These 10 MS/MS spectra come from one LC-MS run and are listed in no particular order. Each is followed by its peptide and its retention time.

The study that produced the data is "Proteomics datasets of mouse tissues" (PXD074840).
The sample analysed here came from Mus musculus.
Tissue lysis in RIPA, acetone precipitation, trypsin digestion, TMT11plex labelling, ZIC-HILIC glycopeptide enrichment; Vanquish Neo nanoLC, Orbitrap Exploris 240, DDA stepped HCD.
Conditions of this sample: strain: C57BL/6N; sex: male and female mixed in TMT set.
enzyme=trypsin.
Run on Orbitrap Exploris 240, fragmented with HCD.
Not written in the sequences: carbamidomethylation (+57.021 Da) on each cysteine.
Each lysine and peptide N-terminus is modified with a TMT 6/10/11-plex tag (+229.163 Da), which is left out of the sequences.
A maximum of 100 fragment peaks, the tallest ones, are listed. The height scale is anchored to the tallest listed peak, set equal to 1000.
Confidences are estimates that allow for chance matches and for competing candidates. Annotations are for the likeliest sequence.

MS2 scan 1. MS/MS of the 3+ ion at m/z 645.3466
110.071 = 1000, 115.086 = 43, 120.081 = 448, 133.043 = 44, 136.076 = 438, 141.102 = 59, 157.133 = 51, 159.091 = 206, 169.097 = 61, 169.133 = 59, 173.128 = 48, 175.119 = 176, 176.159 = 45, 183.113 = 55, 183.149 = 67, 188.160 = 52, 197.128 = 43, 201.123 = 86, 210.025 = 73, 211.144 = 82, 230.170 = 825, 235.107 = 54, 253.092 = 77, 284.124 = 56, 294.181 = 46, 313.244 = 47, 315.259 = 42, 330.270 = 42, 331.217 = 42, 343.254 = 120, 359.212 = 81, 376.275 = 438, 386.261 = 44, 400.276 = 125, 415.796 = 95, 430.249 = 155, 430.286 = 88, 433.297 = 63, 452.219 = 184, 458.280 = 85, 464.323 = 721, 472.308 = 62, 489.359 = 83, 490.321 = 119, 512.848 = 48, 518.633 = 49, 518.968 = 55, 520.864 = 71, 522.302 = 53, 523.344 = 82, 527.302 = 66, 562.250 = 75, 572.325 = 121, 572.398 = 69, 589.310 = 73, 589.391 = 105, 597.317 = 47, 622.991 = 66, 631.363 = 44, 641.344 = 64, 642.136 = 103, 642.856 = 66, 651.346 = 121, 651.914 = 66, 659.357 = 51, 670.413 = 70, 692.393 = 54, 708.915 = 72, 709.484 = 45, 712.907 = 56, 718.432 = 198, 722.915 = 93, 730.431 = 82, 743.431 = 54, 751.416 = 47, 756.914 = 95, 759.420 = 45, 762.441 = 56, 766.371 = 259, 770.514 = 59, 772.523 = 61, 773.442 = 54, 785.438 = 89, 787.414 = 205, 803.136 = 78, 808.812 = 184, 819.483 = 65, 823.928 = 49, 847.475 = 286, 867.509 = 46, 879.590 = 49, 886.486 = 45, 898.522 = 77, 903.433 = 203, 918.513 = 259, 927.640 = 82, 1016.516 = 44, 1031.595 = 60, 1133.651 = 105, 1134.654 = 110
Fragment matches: [(175.119, "y1 +R"), (522.302, "y4 +FVT"), (651.346, "y5 +E"), (766.371, "y6 +D"), (903.433, "y7 +H"), (452.219, "y7^2"), (1016.516, "y8 +I"), (343.254, "b1 +L"), (490.321, "b2 +F"), (589.391, "b3 +V"), (718.432, "b4 +E"), (847.475, "b5 +E"), (918.513, "b6 +A"), (1031.595, "b7 +I"), (472.308, "b2-H2O"), (315.259, "a1"), (819.483, "a5"), (110.071, "immonium H"), (120.081, "immonium F"), (230.170, "whole tag")]
Match: LFVEEAIHDEFVTR, near certain, 99%
RT (min): 64.8

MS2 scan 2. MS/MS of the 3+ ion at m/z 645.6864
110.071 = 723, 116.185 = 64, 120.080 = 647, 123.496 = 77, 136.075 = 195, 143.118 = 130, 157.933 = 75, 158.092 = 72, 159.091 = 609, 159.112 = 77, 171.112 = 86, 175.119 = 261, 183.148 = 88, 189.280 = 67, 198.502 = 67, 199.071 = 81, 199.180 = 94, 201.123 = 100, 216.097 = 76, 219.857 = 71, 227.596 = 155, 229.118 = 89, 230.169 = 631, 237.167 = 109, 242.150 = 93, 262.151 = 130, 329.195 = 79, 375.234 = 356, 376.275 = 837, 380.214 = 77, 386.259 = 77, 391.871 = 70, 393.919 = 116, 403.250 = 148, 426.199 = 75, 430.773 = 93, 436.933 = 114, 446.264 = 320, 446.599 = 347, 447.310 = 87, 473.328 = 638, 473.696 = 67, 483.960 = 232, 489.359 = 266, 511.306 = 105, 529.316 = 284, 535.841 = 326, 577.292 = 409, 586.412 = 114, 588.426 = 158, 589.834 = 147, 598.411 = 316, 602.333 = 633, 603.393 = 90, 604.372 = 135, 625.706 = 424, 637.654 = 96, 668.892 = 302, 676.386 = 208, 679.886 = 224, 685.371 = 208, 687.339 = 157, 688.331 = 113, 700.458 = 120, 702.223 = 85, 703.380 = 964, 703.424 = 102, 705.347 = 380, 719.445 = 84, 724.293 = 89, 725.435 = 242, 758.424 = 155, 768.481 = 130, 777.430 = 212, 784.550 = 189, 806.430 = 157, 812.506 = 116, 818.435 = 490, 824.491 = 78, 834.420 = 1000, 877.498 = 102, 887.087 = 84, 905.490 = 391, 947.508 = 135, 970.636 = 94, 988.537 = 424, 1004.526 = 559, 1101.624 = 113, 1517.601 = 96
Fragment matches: [(175.119, "y1 +R"), (262.151, "y2 +S"), (375.234, "y3 +L"), (577.292, "y5 +SD"), (705.347, "y6 +Q"), (818.435, "y7 +L"), (988.537, "y9 +GL"), (1101.624, "y10 +L"), (602.333, "b4"), (703.380, "b5 +T"), (834.420, "b6 +M"), (947.508, "b7 +L"), (1004.526, "b8 +G"), (158.092, "y1-NH3"), (687.339, "y6-H2O"), (688.331, "y6-NH3"), (685.371, "b5-H2O"), (806.430, "a6"), (230.169, "whole tag")]
Match: GSLDTMLGLLQSDLSR, near certain, 99%
RT (min): 82.5

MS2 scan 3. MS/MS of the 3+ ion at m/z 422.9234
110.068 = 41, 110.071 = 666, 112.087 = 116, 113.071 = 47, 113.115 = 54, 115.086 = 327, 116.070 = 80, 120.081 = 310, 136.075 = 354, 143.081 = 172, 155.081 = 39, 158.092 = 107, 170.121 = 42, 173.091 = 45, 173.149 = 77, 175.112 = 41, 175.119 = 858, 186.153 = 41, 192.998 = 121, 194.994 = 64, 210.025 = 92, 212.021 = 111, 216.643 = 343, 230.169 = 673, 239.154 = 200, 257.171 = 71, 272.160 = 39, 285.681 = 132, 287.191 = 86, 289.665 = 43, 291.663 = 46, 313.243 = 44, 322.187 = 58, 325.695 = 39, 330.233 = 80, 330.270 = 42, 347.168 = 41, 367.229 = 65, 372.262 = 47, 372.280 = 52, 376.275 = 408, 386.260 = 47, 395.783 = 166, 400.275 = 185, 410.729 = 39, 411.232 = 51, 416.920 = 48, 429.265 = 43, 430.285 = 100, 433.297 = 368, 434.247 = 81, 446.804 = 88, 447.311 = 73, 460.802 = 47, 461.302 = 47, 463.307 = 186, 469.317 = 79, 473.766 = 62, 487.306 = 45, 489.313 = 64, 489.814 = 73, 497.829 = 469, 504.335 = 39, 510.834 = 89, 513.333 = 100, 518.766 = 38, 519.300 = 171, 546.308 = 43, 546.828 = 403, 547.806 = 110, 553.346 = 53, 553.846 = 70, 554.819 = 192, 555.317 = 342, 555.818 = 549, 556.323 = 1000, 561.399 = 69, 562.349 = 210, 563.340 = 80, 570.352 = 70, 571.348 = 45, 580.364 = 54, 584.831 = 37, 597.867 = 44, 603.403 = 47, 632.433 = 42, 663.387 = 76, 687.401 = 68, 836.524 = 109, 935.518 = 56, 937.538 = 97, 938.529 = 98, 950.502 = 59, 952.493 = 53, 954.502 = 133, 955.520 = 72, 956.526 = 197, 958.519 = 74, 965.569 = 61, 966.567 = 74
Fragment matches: [(175.119, "y1 +R"), (347.168, "y3 +GD"), (434.247, "y5^2 +YK"), (287.191, "b1 +G"), (400.275, "b2 +I"), (563.340, "b3 +Y"), (460.802, "b4^2 +K"), (489.313, "b5^2 +G"), (546.828, "b6^2 +D"), (158.092, "y1-NH3"), (687.401, "y4-NH3"), (372.280, "a2"), (416.920, "precursor-H2O^3"), (112.087, "immonium R-NH3"), (136.075, "immonium Y"), (230.169, "whole tag"), (461.302, "b4^2+i"), (489.814, "b5^2+i")]
Match: GIYKGDR, near certain, 99%
RT (min): 24.7

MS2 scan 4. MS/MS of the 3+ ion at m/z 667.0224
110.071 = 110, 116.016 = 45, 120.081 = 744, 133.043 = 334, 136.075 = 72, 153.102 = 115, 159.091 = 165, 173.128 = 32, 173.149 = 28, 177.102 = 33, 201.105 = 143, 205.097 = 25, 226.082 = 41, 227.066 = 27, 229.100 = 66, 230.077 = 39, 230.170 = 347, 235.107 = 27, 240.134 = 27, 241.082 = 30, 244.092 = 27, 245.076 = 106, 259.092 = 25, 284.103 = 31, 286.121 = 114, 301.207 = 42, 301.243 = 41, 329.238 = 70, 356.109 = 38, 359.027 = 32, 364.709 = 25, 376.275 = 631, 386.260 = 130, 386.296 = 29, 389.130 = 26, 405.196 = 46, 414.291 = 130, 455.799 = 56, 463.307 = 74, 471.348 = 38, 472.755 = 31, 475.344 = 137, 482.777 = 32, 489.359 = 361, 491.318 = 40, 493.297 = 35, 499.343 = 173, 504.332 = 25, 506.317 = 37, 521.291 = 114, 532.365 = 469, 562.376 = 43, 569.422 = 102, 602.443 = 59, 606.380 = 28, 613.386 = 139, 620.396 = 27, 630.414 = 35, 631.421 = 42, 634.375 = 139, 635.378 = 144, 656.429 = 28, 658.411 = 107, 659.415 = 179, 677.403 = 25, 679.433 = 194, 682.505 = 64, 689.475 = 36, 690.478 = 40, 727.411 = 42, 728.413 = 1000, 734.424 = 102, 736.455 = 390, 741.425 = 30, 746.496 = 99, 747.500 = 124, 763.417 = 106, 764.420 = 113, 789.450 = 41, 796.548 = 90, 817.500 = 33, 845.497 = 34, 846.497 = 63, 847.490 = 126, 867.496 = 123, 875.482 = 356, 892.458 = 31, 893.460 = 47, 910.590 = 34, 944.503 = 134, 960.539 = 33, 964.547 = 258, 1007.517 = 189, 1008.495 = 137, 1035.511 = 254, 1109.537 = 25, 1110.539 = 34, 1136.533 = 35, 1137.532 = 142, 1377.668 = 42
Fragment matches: [(376.275, "y1 +K"), (475.344, "y2 +V"), (532.365, "y3 +G"), (679.433, "y4 +F"), (736.455, "y5 +G"), (867.496, "y6 +M"), (964.547, "y7 +P"), (482.777, "y7^2"), (329.238, "b1 +V"), (386.260, "b2 +G"), (499.343, "b3 +I"), (613.386, "b4 +N"), (728.413, "b5 +D"), (875.482, "b6 +F"), (1035.511, "b7 +C"), (301.243, "a1"), (471.348, "a3"), (847.490, "a6"), (1007.517, "a7"), (177.102, "GF-CO internal"), (201.105, "PM-CO internal"), (205.097, "GF internal"), (229.100, "PM internal"), (230.077, "ND internal"), (286.121, "PMG internal"), (389.130, "CPM internal"), (120.081, "immonium F"), (133.043, "immonium C(cam)"), (230.170, "whole tag")]
Match: VGINDFCPMGFGVK, near certain, 99%
Apparently also in the isolation window: SGFIEEDELGSILK, 3+, precursor 665.71. Ions: y2 489.359, b3 521.291, y3 602.443, b4 634.375, y4 689.475, y5 746.496, b5 763.417, b6 892.458, b8 1136.533
RT (min): 67.1

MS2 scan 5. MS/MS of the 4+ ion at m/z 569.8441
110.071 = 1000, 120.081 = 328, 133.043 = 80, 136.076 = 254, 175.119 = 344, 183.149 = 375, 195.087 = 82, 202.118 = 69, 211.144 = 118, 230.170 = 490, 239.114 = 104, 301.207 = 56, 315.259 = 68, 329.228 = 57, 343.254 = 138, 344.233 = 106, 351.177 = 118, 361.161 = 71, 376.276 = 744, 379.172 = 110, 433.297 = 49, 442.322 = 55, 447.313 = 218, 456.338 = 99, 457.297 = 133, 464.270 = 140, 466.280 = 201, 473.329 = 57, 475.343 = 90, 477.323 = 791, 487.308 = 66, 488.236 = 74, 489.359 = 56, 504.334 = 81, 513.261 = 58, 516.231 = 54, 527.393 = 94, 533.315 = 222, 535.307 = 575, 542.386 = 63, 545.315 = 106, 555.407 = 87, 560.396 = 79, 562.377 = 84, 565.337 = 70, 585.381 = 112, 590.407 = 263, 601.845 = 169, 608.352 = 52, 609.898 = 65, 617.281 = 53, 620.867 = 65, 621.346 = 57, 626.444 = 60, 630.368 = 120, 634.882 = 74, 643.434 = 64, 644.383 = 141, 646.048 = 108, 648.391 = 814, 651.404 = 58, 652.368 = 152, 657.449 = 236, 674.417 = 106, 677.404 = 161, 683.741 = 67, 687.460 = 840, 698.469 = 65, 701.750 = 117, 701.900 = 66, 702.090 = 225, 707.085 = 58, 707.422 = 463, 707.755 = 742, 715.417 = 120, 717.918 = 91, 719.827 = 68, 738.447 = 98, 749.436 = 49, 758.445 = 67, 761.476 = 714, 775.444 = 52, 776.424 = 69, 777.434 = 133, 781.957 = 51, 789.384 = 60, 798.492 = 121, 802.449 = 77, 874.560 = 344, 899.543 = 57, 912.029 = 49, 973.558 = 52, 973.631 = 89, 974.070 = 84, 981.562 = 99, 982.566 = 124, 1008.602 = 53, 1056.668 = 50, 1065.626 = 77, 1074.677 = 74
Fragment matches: [(376.276, "y1 +K"), (477.323, "y2 +T"), (590.407, "y3 +I"), (687.460, "y4 +P"), (344.233, "y4^2"), (1008.602, "y7 +PSH"), (1065.626, "y8 +G"), (533.315, "y8^2"), (601.845, "y9^2 +H"), (652.368, "y10^2 +T"), (701.900, "y11^2 +V"), (758.445, "y12^2 +L"), (301.207, "b1 +A"), (464.270, "b2 +Y"), (535.307, "b3 +A"), (648.391, "b4 +I"), (761.476, "b5 +L"), (874.560, "b6 +L"), (973.631, "b7 +V"), (1074.677, "b8 +T"), (634.882, "b10^2 +HG"), (749.436, "y12-H2O^2"), (1056.668, "b8-H2O"), (717.918, "b12-H2O^2"), (565.337, "precursor-H2O^4"), (183.149, "PI-CO internal"), (195.087, "HG internal"), (211.144, "PI internal"), (239.114, "TH internal"), (379.172, "HGPS internal"), (110.071, "immonium H"), (136.076, "immonium Y"), (230.170, "whole tag")]
Match: AYAILLVTHGPSHPITK, near certain, 99%
RT (min): 53.9

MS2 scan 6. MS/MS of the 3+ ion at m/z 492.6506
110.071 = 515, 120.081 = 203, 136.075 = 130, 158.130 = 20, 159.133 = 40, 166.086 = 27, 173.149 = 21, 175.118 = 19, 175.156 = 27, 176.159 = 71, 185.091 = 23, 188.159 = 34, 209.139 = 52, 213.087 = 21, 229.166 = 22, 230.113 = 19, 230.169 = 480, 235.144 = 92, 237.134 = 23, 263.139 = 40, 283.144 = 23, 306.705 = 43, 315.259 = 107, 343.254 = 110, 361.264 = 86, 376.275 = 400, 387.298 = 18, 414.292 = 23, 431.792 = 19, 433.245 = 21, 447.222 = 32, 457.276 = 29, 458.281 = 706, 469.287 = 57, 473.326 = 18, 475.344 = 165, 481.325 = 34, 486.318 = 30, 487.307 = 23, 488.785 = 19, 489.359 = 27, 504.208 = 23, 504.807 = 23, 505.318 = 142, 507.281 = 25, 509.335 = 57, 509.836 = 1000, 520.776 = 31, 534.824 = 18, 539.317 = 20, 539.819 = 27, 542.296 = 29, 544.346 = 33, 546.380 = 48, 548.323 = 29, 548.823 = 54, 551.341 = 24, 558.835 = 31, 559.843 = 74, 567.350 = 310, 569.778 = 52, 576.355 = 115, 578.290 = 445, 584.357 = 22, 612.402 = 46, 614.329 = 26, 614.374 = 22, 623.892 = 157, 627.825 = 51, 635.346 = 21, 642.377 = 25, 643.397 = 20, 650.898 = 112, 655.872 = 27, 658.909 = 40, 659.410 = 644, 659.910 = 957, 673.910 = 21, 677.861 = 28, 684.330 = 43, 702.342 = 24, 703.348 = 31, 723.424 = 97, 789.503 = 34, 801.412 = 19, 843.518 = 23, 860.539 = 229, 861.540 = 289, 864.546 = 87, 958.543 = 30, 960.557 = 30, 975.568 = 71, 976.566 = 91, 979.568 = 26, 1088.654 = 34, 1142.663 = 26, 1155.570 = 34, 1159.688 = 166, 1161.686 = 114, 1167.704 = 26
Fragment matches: [(376.275, "y1 +K"), (505.318, "y2 +E"), (431.792, "y3^2 +K"), (481.325, "y4^2 +V"), (509.836, "y5^2 +G"), (567.350, "y6^2 +D"), (343.254, "b1 +L"), (458.281, "b2 +D"), (614.374, "b4 +GV"), (486.318, "b5^2 +K"), (558.835, "y6-NH3^2"), (315.259, "a1"), (487.307, "a3"), (643.397, "GVKE internal"), (230.169, "whole tag")]
Match: LDGVKEK, near certain, 99%
RT (min): 32.8

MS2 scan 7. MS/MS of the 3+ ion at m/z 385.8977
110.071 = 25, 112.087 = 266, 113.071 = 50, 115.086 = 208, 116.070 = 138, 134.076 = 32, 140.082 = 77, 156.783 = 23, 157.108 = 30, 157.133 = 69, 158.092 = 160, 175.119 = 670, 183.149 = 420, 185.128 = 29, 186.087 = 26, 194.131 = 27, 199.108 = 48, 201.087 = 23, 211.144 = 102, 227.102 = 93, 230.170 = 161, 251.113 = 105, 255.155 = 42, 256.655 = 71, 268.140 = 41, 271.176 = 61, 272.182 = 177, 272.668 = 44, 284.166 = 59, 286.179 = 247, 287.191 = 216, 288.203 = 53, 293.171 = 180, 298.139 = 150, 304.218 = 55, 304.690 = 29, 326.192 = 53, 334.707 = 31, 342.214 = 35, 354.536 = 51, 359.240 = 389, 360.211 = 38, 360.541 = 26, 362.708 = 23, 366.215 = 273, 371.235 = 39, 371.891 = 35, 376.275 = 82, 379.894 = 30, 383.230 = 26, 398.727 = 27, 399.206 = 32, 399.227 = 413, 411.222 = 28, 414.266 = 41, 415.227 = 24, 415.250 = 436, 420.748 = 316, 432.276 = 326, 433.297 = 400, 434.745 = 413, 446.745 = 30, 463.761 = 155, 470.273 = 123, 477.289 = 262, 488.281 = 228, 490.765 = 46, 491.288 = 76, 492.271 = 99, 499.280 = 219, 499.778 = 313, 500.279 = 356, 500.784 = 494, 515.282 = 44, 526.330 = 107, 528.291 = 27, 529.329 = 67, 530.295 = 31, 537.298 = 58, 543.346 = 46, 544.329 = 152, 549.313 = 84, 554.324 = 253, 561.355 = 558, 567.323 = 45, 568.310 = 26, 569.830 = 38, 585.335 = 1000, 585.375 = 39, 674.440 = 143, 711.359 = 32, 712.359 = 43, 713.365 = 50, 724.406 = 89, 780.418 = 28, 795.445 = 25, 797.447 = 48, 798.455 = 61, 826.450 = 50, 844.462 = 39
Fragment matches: [(175.119, "y1 +R"), (288.203, "y2 +I"), (359.240, "y3 +A"), (488.281, "y4 +E"), (585.335, "y5 +P"), (293.171, "y5^2"), (287.191, "b1 +G"), (415.250, "b2 +Q"), (286.179, "b3^2 +R"), (334.707, "b4^2 +P"), (797.447, "b5 +E"), (399.227, "b5^2"), (434.745, "b6^2 +A"), (491.288, "b7^2 +I"), (157.108, "y1-H2O"), (158.092, "y1-NH3"), (271.176, "y2-NH3"), (342.214, "y3-NH3"), (470.273, "y4-H2O"), (567.323, "y5-H2O"), (568.310, "y5-NH3"), (284.166, "y5-H2O^2"), (724.406, "y6-NH3"), (362.708, "y6-NH3^2"), (554.324, "b3-NH3"), (326.192, "b4-NH3^2"), (780.418, "b5-NH3"), (379.894, "precursor-H2O^3"), (157.133, "AI-CO internal"), (185.128, "AI internal"), (199.108, "PE-CO internal"), (201.087, "EA internal"), (227.102, "PE internal"), (298.139, "PEA internal"), (411.222, "PEAI internal"), (112.087, "immonium R-NH3"), (230.170, "whole tag")]
Match: GQRPEAIR, near certain, 99%
RT (min): 15.7

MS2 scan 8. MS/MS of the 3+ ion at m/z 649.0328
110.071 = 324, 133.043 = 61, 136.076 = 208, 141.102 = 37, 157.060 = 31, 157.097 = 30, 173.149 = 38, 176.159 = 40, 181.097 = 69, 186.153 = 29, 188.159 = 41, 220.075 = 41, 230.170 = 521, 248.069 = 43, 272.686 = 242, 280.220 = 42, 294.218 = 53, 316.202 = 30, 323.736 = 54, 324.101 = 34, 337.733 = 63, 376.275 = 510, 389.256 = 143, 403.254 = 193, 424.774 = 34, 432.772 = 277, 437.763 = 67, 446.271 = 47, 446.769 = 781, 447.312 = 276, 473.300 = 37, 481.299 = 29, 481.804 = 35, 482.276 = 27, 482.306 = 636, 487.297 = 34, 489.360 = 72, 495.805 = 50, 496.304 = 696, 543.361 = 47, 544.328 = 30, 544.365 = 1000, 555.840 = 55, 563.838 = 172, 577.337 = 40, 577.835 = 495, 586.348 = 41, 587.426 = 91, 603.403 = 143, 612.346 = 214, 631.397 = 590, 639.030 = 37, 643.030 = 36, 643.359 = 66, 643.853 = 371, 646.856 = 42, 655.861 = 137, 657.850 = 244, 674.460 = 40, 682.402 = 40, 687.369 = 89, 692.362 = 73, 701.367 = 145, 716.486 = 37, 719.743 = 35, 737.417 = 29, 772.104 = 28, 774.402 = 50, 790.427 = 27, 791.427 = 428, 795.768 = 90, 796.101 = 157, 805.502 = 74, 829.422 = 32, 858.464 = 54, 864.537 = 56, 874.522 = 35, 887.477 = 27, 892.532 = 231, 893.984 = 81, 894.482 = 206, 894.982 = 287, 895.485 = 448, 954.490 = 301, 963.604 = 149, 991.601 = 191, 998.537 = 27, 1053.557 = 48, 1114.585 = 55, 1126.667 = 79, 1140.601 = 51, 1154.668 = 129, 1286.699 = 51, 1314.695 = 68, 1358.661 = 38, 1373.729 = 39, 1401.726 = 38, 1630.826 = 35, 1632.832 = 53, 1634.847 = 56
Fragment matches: [(376.275, "y1 +K"), (447.312, "y2 +A"), (544.365, "y3 +P"), (272.686, "y3^2"), (631.397, "y4 +S"), (316.202, "y4^2"), (791.427, "y5 +C"), (954.490, "y6 +Y"), (1053.557, "y7 +V"), (1358.661, "y10 +SMS"), (587.426, "b1 +K"), (294.218, "b1^2"), (674.460, "b2 +S"), (337.733, "b2^2"), (805.502, "b3 +M"), (403.254, "b3^2"), (892.532, "b4 +S"), (446.769, "b4^2"), (991.601, "b5 +V"), (496.304, "b5^2"), (1154.668, "b6 +Y"), (577.835, "b6^2"), (1314.695, "b7 +C"), (657.850, "b7^2"), (1401.726, "b8 +S"), (701.367, "b8^2"), (774.402, "y5-NH3"), (874.522, "b4-H2O"), (437.763, "b4-H2O^2"), (487.297, "b5-H2O^2"), (692.362, "b8-H2O^2"), (864.537, "a4"), (963.604, "a5"), (1126.667, "a6"), (1286.699, "a7"), (1373.729, "a8"), (643.030, "precursor-H2O^3"), (643.359, "precursor-NH3^3"), (220.075, "CS-CO internal"), (248.069, "CS internal"), (324.101, "YC internal"), (133.043, "immonium C(cam)"), (136.076, "immonium Y"), (230.170, "whole tag")]
Match: KSMSVYCSPAK, near certain, 99%
RT (min): 35.4

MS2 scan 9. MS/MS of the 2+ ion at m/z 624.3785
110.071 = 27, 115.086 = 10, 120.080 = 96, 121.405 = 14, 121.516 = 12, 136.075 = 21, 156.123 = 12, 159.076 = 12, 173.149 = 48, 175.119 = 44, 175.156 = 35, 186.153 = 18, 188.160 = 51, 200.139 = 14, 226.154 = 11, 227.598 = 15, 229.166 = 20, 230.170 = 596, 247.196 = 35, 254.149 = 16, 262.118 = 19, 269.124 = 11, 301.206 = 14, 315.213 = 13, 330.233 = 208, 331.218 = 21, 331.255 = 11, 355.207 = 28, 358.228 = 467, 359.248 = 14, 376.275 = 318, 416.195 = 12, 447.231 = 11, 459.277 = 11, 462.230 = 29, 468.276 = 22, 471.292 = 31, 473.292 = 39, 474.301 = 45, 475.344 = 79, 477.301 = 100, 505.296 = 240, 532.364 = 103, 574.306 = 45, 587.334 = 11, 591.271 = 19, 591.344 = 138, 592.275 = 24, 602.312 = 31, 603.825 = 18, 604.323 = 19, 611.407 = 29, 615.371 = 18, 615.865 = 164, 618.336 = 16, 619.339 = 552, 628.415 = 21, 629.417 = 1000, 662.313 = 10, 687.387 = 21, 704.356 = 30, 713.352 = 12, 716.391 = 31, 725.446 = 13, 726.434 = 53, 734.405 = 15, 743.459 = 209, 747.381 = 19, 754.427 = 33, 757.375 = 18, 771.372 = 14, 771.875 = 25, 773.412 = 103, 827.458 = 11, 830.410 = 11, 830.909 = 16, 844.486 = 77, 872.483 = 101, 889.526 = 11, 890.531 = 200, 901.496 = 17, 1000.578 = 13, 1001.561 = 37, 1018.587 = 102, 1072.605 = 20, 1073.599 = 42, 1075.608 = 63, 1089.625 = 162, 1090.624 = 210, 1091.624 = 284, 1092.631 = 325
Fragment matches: [(376.275, "y1 +K"), (475.344, "y2 +V"), (532.364, "y3 +G"), (629.417, "y4 +P"), (315.213, "y4^2"), (743.459, "y5 +N"), (890.531, "y6 +F"), (358.228, "b1 +Q"), (505.296, "b2 +F"), (619.339, "b3 +N"), (716.391, "b4 +P"), (773.412, "b5 +G"), (872.483, "b6 +V"), (359.248, "y1-NH3"), (611.407, "y4-H2O"), (726.434, "y5-NH3"), (602.312, "b3-NH3"), (330.233, "a1"), (477.301, "a2"), (591.344, "a3"), (844.486, "a6"), (615.371, "precursor-H2O^2"), (615.865, "precursor-NH3^2"), (254.149, "PGV internal"), (262.118, "FN internal"), (269.124, "NPG internal"), (416.195, "FNPG internal"), (120.080, "immonium F"), (230.170, "whole tag")]
Match: QFNPGVK, near certain, 99%
RT (min): 36.4

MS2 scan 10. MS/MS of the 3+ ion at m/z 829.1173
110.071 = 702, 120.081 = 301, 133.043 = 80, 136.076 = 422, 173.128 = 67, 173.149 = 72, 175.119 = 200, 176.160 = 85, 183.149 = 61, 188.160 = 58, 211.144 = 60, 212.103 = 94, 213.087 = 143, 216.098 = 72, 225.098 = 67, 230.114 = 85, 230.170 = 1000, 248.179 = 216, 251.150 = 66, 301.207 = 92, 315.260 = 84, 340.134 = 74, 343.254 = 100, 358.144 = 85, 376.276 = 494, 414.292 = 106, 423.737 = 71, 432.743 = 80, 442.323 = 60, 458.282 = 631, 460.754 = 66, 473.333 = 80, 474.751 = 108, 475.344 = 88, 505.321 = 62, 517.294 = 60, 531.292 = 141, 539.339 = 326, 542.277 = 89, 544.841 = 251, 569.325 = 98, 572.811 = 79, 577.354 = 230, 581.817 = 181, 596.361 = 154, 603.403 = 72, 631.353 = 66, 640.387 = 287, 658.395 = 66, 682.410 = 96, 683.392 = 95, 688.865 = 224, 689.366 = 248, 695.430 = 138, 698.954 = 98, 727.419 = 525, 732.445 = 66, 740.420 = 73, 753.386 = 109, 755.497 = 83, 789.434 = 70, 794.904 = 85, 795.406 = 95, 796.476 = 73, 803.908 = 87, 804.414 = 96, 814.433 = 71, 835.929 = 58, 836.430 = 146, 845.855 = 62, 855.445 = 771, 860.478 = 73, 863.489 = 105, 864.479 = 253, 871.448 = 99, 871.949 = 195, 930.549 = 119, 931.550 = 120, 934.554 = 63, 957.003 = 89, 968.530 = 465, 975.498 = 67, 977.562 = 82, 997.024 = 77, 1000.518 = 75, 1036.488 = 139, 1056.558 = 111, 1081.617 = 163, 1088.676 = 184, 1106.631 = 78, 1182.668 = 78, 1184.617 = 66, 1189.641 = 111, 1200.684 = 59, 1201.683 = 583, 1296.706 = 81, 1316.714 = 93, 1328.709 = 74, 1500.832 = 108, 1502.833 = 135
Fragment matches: [(376.276, "y1 +K"), (539.339, "y2 +Y"), (640.387, "y3 +T"), (727.419, "y4 +S"), (864.479, "y5 +H"), (432.743, "y5^2"), (977.562, "y6 +I"), (1189.641, "y8 +PD"), (301.207, "b1 +A"), (414.292, "b2 +L"), (577.354, "b3 +Y"), (740.420, "b4 +Y"), (855.445, "b5 +D"), (968.530, "b6 +L"), (1081.617, "b7 +I"), (1182.668, "b8 +T"), (1296.706, "b9 +N"), (423.737, "y5-H2O^2"), (871.448, "b13-NH3^2"), (110.071, "immonium H"), (136.076, "immonium Y"), (230.170, "whole tag"), (871.949, "b13-NH3^2+i")]
Match: ALYYDLITNPDIHSTYK, near certain, 99%
RT (min): 61.4